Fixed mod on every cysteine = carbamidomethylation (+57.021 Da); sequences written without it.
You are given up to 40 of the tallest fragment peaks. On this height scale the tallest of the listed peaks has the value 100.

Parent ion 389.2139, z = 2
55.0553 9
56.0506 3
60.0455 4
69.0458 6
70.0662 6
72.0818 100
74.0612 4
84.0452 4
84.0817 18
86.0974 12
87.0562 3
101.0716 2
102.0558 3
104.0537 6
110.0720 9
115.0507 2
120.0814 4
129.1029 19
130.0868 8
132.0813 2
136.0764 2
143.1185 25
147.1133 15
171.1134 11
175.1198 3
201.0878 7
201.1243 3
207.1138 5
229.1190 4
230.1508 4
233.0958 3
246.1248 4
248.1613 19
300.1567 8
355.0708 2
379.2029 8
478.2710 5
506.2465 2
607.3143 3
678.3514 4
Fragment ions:
147.11 → y1
248.16 → y2
379.20 → y3
478.27 → y4
607.31 → y5
678.35 → y6
171.11 → b2
300.16 → b3
129.10 → y1-H2O
130.09 → y1-NH3
230.15 → y2-H2O
143.12 → a2
201.09 → internal-AE
201.12 → internal-EV-CO
229.12 → internal-EV
233.10 → internal-MT
72.08 → immonium V
74.06 → immonium T
84.05 → immonium E-H2O
84.08 → immonium K-NH3
102.06 → immonium E
104.05 → immonium M
Top hit: VAEVMTK (prob. 0.99)
PTMs: none; Molecular formula: C33H60N8O11S; Theoretical neutral mass: 776.4102 Da; Matched intensity: 78%; Backbone bonds with an ion: 6 of 6; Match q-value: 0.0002; Measured neutral mass: 776.413 Da

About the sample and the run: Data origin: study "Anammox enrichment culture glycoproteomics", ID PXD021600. Species in the dataset: Candidatus Kuenenia stuttgartensis and Candidatus Brocadia sapporoensis. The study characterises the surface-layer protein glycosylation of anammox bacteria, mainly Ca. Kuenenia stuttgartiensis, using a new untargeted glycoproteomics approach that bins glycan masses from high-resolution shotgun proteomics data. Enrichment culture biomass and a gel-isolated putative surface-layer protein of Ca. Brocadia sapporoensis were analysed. Conditions of this sample: material: enrichment culture biomass. Digestion of the proteins employed trypsin. The mass spectrometer used was Q Exactive, with HCD as the fragmentation method.